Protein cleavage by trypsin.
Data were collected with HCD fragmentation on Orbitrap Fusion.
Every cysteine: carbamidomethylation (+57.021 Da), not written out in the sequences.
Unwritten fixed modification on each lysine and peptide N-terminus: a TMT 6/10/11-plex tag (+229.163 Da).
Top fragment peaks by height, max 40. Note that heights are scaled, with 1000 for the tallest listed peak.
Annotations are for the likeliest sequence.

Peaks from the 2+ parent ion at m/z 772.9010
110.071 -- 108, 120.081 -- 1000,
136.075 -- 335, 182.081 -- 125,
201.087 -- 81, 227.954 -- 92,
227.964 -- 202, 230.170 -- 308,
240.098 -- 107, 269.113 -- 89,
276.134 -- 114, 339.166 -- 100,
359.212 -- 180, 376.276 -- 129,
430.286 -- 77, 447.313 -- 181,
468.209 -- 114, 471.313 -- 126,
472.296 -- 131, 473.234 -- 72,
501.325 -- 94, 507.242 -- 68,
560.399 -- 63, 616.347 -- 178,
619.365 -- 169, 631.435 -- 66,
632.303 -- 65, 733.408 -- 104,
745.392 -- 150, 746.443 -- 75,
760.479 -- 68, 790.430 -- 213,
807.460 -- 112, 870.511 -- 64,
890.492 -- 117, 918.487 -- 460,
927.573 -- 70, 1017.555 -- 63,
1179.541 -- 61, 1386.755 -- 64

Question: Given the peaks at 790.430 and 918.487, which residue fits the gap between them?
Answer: A gap of 128.057 fits glutamine (Q), residue mass 128.059.

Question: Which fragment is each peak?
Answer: 182.081 (y1), 359.212 (b1), 472.296 (b2), 619.365 (b3), 733.408 (b4), 790.430 (b5), 918.487 (b6), 1017.555 (b7), 890.492 (a6), 276.134 (int. FQ), 120.081 (Imm-F), 136.075 (Imm-Y), 230.170 (intact tag)

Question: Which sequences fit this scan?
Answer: ELFNGQVFQAY (99%)